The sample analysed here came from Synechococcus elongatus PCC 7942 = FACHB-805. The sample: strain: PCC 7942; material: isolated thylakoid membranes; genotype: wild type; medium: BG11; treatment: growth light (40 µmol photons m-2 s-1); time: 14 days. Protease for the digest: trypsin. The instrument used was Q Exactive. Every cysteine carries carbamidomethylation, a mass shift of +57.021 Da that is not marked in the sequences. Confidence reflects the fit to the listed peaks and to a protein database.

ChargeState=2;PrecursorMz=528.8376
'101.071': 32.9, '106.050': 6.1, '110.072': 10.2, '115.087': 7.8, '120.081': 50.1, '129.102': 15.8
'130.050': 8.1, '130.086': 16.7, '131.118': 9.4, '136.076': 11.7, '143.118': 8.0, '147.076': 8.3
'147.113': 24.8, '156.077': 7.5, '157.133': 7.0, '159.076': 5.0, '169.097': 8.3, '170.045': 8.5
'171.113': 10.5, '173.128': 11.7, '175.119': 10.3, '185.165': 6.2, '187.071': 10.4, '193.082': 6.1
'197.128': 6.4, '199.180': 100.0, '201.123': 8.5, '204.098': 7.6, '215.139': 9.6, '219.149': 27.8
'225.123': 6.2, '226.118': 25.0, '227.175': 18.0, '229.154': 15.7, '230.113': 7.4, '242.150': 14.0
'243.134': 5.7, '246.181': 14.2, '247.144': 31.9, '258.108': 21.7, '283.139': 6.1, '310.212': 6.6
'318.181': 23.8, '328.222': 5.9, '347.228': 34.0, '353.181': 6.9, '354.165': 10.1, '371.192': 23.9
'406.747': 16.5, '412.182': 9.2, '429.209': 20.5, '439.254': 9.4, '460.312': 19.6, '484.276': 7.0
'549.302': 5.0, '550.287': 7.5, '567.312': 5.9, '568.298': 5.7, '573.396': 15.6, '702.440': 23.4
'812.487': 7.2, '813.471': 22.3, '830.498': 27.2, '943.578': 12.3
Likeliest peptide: ILQELLTVK
Reliability: 99%
Competing matches: n/a
Elemental formula: C49H89N11O14
Mass error: +1.5 ppm
Explained intensity: 49%
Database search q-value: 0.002
Neutral mass: 1055.661 Da
Cleavage: one end was not made by the enzyme
Stretches of unproven order: none
Assignments:
* 147.113 = y1
* 246.181 = y2
* 347.228 = y3
* 460.312 = y4
* 573.396 = y5
* 702.440 = y6
* 830.498 = y7
* 943.578 = y8
* 227.175 = b2
* 484.276 = b4
* 129.102 = y1-H2O
* 130.086 = y1-NH3
* 229.154 = y2-NH3
* 812.487 = y7-H2O
* 813.471 = y7-NH3
* 406.747 = y7-H2O++
* 199.180 = a2
* 310.212 = internal-LLT-H2O
* 328.222 = internal-LLT
* 353.181 = internal-LQE-H2O
* 371.192 = internal-LQE
* 101.071 = imm(Q)